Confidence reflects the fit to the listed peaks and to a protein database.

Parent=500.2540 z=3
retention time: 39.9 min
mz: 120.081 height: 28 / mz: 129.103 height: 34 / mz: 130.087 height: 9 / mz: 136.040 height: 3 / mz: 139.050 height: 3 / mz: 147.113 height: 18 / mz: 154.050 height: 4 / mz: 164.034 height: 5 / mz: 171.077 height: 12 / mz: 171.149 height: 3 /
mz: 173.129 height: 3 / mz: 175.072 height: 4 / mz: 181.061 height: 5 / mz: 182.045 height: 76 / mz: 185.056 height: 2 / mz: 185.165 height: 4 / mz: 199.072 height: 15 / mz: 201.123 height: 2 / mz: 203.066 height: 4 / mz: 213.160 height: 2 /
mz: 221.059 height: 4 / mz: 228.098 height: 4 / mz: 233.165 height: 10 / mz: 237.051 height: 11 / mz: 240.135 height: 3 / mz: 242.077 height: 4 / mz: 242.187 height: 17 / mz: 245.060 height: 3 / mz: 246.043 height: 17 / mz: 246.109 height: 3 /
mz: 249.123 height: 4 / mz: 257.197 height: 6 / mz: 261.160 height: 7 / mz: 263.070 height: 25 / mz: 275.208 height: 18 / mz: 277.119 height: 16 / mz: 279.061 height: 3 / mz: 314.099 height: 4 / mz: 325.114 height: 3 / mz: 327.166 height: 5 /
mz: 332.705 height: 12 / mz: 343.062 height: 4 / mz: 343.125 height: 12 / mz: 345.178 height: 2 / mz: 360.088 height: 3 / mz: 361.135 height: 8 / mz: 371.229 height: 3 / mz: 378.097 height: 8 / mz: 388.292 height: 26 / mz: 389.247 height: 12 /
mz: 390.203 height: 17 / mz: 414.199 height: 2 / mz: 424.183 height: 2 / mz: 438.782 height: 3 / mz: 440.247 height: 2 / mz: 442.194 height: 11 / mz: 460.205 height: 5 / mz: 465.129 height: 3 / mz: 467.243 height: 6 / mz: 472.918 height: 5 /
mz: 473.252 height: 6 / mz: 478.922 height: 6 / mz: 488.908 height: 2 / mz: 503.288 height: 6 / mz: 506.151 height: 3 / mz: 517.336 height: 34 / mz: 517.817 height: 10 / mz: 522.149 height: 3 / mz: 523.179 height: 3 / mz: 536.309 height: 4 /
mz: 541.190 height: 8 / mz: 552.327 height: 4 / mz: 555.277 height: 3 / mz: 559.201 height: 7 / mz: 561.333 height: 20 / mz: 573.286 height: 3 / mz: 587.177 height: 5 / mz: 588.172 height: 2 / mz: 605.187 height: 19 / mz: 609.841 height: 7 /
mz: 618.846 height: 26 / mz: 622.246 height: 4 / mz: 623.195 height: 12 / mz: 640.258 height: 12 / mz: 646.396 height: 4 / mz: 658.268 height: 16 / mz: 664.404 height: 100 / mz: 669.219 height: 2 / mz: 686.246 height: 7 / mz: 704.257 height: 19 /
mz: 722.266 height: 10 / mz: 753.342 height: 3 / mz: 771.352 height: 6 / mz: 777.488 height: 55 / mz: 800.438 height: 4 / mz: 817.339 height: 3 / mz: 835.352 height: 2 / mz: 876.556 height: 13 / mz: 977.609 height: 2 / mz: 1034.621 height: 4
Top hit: DM[+15.9949]DSGTVLFEIKK, 99%
Monoisotopic mass: 1497.7385 Da
Precursor error: +1.1 ppm
Explained intensity: 72%
Cleavages seen: 11 of 12
From protein: Protein unc-119 homolog A (UNC119, Q13432)
Observed mass: 1497.740 Da
Annotation:
* 120.081 = immonium F
* 129.103 = y1-H2O
* 130.087 = y1-NH3
* 147.113 = y1
* 173.129 = TV-CO internal
* 175.072 = DS-CO internal
* 185.056 = DS-H2O internal
* 185.165 = VL-CO internal
* 199.072 = b2-CH4SO
* 201.123 = TV internal
* 203.066 = DS internal
* 213.160 = VL internal
* 228.098 = SGT-H2O internal
* 233.165 = LF-CO internal
* 242.187 = IK internal
* 245.060 = b2-H2O
* 246.109 = SGT internal
* 249.123 = FE-CO internal
* 257.197 = y2-H2O
* 261.160 = LF internal
* 263.070 = b2
* 275.208 = y2
* 277.119 = FE internal
* 314.099 = b3-CH4SO
* 332.705 = y5²⁺
* 345.178 = SGTV internal
* 360.088 = b3-H2O
* 361.135 = DSGT internal
* 371.229 = EIK internal
* 378.097 = b3
* 388.292 = y3
* 389.247 = y6²⁺
* 390.203 = LFE internal
* 438.782 = y7²⁺
* 465.129 = b4
* 478.922 = parent-CH4SO³⁺
* 503.288 = LFEI internal
* 517.336 = y4
* 517.817 = y9²⁺
* 522.149 = b5
* 552.327 = y10-H2O²⁺
* 559.201 = b6-CH4SO
* 561.333 = y10²⁺
* 605.187 = b6-H2O
* 609.841 = y11-H2O²⁺
* 618.846 = y11²⁺
* 623.195 = b6
* 646.396 = y5-H2O
* 658.268 = b7-CH4SO
* 664.404 = y5
* 704.257 = b7-H2O
* 722.266 = b7
* 771.352 = b8-CH4SO
* 777.488 = y6
* 817.339 = b8-H2O
* 835.352 = b8
* 876.556 = y7
* 977.609 = y8
* 1034.621 = y9

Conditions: Biological source: Homo sapiens. The digestion used trypsin. These are HCD spectra.